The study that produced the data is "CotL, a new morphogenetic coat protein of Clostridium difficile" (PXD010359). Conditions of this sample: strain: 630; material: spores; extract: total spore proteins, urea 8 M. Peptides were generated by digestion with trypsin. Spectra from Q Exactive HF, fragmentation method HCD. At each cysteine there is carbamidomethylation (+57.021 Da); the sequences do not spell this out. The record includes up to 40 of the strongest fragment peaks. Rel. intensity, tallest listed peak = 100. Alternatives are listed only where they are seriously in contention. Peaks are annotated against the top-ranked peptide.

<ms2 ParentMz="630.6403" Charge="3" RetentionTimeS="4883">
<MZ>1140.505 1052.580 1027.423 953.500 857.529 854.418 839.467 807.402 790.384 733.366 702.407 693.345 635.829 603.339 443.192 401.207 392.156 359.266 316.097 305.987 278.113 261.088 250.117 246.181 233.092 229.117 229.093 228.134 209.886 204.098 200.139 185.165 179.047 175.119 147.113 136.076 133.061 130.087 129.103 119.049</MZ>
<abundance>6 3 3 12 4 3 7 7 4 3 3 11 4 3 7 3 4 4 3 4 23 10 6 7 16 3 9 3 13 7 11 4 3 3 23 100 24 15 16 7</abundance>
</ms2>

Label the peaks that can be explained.
147.113 y1 +K; 246.181 y2 +V; 359.266 y3 +L; 603.339 y5 +ED; 702.407 y6 +V; 839.467 y7 +H; 953.500 y8 +N; 1052.580 y9 +V; 635.829 y11++ +SM; 693.345 y12++ +D; 278.113 b2 +YN; 392.156 b3 +N; 129.103 y1-H2O; 130.087 y1-NH3; 261.088 b2-NH3; 250.117 a2; 200.139 internal-NI-CO; 228.134 internal-NI; 229.093 internal-NN; 229.117 internal-ID; 136.076 imm(Y)

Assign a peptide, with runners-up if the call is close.
  YNNIDSMVNHVEDLVK (confident)

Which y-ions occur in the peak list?
y1, y2, y3, y5, y6, y7, y8, y9, y11 and y12.

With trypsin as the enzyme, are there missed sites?
No, none.

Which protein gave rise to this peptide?
(R)-2-hydroxy-4-methylpentanoate CoA-transferase (hadA, Q5U921), residues 275 to 290.